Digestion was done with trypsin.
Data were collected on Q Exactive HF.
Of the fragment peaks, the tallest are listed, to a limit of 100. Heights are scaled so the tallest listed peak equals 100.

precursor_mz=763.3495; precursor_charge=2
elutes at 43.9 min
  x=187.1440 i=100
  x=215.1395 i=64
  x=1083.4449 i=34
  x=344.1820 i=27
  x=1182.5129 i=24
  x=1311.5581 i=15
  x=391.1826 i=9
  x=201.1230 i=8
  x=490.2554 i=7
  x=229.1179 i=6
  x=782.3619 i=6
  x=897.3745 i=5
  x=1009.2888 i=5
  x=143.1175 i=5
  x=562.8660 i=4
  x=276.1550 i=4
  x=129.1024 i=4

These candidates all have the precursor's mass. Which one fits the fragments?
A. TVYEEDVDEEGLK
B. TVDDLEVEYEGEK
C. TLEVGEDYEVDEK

Candidate C.

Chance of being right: 99%
Annotated peaks: 276.16 = y2, 391.18 = y3, 490.26 = y4, 782.36 = y6, 897.37 = y7, 1083.44 = y9, 1182.51 = y10, 1311.56 = y11, 215.14 = b2, 344.18 = b3, 129.10 = y1-H2O, 187.14 = a2, 201.12 = EV-CO internal, 229.12 = EV internal